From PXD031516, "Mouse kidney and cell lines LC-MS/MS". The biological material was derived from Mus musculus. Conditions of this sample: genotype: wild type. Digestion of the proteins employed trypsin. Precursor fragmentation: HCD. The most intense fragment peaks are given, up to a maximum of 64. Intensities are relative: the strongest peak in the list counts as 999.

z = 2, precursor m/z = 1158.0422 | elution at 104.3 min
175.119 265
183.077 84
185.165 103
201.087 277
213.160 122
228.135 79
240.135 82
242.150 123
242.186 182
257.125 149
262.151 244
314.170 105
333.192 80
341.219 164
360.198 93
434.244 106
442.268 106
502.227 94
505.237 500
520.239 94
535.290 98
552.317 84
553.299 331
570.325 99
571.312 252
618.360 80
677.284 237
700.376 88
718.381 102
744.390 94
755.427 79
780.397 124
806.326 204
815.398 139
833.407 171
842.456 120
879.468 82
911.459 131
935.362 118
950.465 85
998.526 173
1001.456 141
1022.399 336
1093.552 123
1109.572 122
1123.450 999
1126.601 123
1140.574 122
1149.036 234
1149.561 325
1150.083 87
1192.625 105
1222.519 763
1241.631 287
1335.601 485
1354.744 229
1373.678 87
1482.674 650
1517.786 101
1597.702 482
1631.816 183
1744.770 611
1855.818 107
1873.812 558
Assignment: EALKEFDFLVTSEEGDNESR
Confidence: secure
Close rivals: nothing close
Mods: none; Mass error: +4.2 ppm; Bonds covered: 16 of 19; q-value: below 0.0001; Protein: Striatin (Strn, O55106); Protein positions: 283-302; Taxon: Mus musculus; Precursor neutral mass: 2314.070 Da; Residues the ladder does not order: E1-A2, G15-D16, N17-E18
Interpreted peaks:
y(1) 175.12
y(2) 262.15
y(4) 505.24
y(6) 677.28
y(7) 806.33
y(8) 935.36
y(9) 1022.40
y(10) 1123.45
y(11) 1222.52
y(12) 1335.60
y(13) 1482.67
y(14) 1597.70
y(15) 1744.77
y(16) 1873.81
y(17)(2+) 1001.46
b(2) 201.09
b(3) 314.17
b(4) 442.27
b(5) 571.31
b(6) 718.38
b(7) 833.41
b(9) 1093.55
b(10) 1192.63
y(16)-H2O 1855.82
b(2)-H2O 183.08
b(5)-H2O 553.30
b(7)-H2O 815.40
precursor-H2O(2+) 1149.04
internal LV-CO 185.17
internal LV 213.16
internal LK 242.19
internal KEFD 520.24